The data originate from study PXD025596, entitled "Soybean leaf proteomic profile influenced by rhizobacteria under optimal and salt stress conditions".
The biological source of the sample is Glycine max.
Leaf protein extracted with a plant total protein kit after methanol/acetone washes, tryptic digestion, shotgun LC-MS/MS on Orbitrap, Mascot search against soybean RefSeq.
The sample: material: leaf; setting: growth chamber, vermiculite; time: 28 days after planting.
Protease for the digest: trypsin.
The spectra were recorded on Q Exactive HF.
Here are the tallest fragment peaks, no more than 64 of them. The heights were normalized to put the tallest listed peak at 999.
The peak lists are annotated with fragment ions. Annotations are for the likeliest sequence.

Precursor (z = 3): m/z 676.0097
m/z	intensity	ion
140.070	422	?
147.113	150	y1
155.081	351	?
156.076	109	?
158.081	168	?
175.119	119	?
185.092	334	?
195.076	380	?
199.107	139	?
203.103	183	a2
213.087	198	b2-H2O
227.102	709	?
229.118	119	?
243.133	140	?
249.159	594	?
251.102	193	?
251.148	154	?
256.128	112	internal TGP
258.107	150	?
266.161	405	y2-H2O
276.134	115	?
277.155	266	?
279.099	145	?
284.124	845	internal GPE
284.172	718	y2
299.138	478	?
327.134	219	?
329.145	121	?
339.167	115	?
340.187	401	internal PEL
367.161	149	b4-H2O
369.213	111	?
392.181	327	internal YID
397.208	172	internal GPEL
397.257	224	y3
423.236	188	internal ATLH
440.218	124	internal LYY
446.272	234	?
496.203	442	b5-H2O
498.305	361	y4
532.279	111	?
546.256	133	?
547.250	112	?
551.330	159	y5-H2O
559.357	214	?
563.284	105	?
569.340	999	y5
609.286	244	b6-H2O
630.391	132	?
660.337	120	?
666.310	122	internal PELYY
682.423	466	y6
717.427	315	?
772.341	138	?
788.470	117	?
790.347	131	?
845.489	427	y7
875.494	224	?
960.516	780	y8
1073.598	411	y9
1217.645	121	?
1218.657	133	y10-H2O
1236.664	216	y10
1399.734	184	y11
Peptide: ETGPELYYIDYIATLHK
ID confidence: firm
Formula: C95H140N20O29; Monoisotopic mass: 2025.0095 Da; Error: -1.1 ppm; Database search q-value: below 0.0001; Measured neutral mass: 2025.007 Da; Residues the ladder does not order: E1-L6